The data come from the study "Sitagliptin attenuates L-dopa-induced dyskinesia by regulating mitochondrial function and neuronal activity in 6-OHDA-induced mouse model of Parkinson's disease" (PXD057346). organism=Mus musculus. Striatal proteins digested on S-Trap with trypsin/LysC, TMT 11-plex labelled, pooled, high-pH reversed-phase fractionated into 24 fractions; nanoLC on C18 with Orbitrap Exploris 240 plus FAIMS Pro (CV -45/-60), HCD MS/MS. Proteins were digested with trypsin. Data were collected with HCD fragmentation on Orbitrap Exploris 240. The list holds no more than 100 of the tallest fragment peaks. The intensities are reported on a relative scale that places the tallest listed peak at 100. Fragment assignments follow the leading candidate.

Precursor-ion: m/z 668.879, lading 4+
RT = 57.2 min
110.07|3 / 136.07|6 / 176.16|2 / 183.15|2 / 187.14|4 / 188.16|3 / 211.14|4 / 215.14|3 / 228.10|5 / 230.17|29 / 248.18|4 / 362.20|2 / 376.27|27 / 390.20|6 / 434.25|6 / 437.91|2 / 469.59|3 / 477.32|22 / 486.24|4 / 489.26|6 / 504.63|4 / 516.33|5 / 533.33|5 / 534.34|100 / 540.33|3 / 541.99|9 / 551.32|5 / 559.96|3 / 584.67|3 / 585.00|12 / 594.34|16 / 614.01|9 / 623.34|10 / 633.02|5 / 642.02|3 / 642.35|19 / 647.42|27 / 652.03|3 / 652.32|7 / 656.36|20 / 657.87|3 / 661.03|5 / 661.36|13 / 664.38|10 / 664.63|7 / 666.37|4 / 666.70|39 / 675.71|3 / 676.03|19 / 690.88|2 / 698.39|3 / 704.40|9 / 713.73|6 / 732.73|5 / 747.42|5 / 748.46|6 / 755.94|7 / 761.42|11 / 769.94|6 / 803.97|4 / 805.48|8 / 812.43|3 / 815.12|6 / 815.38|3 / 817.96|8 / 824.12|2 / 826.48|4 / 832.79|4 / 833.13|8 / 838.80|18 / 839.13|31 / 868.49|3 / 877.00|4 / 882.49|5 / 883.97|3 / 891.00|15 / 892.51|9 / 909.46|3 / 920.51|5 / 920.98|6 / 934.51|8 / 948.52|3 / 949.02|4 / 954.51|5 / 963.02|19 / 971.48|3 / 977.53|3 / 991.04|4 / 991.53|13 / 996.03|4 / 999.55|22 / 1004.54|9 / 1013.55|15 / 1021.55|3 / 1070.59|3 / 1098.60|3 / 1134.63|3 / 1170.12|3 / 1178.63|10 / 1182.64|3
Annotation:
y3	534.34
tag ion	230.17
y1	376.27
y4	647.42
y2	477.32
b6-NH3(2+)	656.36
b12(3+)	642.35
b12(2+)	963.02
b13(3+)	676.03
b10(3+)	594.34
b13(2+)	1013.55
b10(2+)	891.00
b8-NH3(2+)	761.42
prec-H2O(4+)	664.38
b11(3+)	623.34
y7	892.51
b7-H2O(2+)	704.40
y6	805.48
b11(2+)	934.51
b9-NH3(2+)	817.96
b3	652.32
prec-NH3(4+)	664.63
b14(3+)	713.73
b1	390.20
b8(2+)	769.94
b2	489.26
Y immonium	136.07
y5	748.46
b15(3+)	732.73
b9(3+)	551.32
b10-NH3(2+)	882.49
y3-H2O	516.33
b12-NH3(2+)	954.51
int(TL-CO)	187.14
b5(2+)	486.24
b9(2+)	826.48
int(PL)	211.14
b4	815.38
y8	1021.55
b15(2+)	1098.60
y9	1134.63
b5	971.48
int(TL)	215.14
a1	362.20
int(PL-CO)	183.15
Best hit: (tmt)-C(cam)VYYRK(tmt)PLLESGTLGTK(tmt) [99%]
Monoisotopic mass: 2671.5340 Da
Intensity explained: 59%
Backbone bonds with an ion: 14 of 16
Order not shown by the fragments: K6-L8